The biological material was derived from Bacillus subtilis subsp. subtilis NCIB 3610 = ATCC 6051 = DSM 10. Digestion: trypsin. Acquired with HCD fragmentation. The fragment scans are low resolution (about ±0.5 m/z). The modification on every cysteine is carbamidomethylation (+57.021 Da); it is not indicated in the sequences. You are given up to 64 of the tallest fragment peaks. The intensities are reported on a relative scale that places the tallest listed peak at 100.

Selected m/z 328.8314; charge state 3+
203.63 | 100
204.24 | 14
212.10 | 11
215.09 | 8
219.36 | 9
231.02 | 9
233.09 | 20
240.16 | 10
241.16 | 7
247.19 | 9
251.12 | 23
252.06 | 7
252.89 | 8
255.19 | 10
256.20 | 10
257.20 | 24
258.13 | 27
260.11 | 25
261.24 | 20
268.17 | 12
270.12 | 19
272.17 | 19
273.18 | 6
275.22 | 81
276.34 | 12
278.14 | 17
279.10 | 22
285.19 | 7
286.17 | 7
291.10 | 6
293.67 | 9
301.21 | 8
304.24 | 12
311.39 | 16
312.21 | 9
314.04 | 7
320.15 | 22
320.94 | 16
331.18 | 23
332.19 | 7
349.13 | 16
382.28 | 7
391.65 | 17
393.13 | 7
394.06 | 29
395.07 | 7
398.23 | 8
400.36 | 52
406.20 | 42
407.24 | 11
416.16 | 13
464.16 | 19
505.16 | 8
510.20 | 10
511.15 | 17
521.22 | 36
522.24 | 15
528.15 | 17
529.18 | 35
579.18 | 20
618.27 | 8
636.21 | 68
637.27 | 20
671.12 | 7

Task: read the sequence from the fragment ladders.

Since the precursor at m/z 328.8314 has charge 3+, its neutral mass is 983.472 Da.

The y ions, taken from the C-terminus, build up from water plus a proton (19.018):
y2 275.22: +256.20 = a gap consistent with K/Q + K/Q
y3 406.20: +130.98 = M
y4 521.22: +115.02 = D
y5 636.21: +114.99 = D
The whole peptide (MH+) lies 348.27 above the last y ion, matching a gap, left open

From a start of one proton (1.007), the b ions read from the N-terminal end:
b? 349.13: +348.12 = a gap, left open
b? 579.18: +230.05 = a gap consistent with D + D, or E + T, or M + V
From: last b ion; to: whole peptide (MH+ - H2O); difference: 387.29 = a gap, left open

Partial sequence: [348.12]DDM[256.20].

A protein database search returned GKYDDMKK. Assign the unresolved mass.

348.12: GKY, 348.180 by calculation
256.20: KK, 256.190 by calculation
The whole peptide comes to 983.475 Da, against 983.472 measured.

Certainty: secure
Fragment matches: 275.22 (y2) | 406.20 (y3) | 203.63 (y3^2) | 521.22 (y4) | 636.21 (y5) | 400.36 (y6^2) | 349.13 (b3) | 579.18 (b5) | 257.20 (y2-H2O) | 258.13 (y2-NH3) | 331.18 (b3-H2O) | 464.16 (b4 or y7^2) | 407.24 (y3 isotope) | 522.24 (y4 isotope) | 637.27 (y5 isotope)